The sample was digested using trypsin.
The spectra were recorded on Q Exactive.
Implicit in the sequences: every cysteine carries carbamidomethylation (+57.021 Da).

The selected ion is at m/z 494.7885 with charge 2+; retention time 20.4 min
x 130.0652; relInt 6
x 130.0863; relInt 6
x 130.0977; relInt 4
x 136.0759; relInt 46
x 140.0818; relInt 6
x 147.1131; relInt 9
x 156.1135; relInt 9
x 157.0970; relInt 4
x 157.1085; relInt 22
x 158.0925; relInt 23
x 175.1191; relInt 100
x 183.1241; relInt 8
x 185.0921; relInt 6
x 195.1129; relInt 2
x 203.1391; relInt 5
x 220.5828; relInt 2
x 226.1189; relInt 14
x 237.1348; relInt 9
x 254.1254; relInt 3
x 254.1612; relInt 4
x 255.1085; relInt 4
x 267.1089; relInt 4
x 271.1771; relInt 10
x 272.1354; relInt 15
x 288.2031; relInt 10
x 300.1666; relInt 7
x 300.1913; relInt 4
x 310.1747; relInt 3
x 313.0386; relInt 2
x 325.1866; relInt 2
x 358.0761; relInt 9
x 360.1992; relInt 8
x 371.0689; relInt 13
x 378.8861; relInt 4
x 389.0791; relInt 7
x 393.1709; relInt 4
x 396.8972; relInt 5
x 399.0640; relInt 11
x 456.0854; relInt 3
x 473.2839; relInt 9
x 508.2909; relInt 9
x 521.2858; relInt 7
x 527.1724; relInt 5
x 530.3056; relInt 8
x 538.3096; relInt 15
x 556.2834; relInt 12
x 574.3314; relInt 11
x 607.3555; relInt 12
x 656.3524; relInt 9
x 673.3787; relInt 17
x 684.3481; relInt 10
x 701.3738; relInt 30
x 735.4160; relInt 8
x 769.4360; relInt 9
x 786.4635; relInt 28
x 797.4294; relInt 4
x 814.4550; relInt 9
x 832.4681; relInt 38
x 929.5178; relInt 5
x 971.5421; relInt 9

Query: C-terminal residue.
Arginine (R)

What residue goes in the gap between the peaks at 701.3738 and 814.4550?
The residue matching the gap of 113.0812 is leucine or isoleucine (L/I), residue mass 113.0841.

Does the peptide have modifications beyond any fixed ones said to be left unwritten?
Modifications to report: none.

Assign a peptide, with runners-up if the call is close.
{"RPQVGYIR": "99%"}

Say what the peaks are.
136.0759 is imm(Y), 157.0970 is int. VG, 157.1085 is y1-H2O+, 158.0925 is y1-NH3+, 175.1191 is y1+, 226.1189 is int. PQ, 237.1348 is b2-NH3+, 254.1612 is b2+, 271.1771 is y2-NH3+, 288.2031 is y2+, 325.1866 is int. PQV, 508.2909 is y4+, 521.2858 is b5-NH3+, 538.3096 is b5+, 607.3555 is y5+, 673.3787 is a6+, 684.3481 is b6-NH3+, 701.3738 is b6+, 735.4160 is y6+, 786.4635 is a7+, 797.4294 is b7-NH3+, 814.4550 is b7+, 832.4681 is y7+